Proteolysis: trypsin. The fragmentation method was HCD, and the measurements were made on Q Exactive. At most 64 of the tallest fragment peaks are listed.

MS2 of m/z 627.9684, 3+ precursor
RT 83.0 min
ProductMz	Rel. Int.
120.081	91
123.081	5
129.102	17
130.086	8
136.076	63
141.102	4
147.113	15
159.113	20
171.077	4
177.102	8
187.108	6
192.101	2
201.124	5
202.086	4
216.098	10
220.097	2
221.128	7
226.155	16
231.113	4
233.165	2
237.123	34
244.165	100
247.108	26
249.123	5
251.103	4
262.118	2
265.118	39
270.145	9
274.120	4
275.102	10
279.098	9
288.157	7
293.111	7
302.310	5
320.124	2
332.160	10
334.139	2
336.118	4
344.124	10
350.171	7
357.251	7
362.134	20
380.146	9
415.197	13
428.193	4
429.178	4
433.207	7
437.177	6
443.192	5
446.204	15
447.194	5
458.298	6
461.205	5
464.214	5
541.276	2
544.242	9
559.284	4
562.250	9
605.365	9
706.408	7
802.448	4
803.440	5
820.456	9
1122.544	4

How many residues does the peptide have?
Its length is 16 residues.

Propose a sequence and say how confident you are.
EYSVTYDGFNTFTIPK
Confidence: confident, 99%

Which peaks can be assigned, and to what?
120.081 → Imm-F
129.102 → y1-H2O
130.086 → y1-NH3
136.076 → Imm-Y
147.113 → y1
159.113 → int SV-CO
187.108 → int SV
201.124 → int VT
216.098 → int NT
221.128 → int TF-CO
226.155 → y2-H2O
231.113 → int TF-H2O
244.165 → y2
249.123 → int TF
251.103 → int YS
262.118 → int FN
265.118 → a2
270.145 → int SVT-H2O
275.102 → b2-H2O
279.098 → int YD
288.157 → int SVT
293.111 → b2
320.124 → int DGF
332.160 → int YSV-H2O
336.118 → int YDG
350.171 → int YSV
357.251 → y3
362.134 → b3-H2O
380.146 → b3
458.298 → y4
461.205 → b4-H2O
464.214 → int NTFT
562.250 → b5-H2O
605.365 → y5
706.408 → y6
802.448 → y7-H2O
820.456 → y7
1122.544 → y10-NH3

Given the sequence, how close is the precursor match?
That is an error of +0.1 ppm, since the calculated m/z is 627.9684.

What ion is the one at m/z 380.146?
The m/z 380.146 peak is b3, meaning the first 3 residues (EYS), charge 1+.

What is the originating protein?
Major urinary protein 11 (Mup11, P04938), residues 98 to 113 (shared; other genes: 16).

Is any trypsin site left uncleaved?
None present.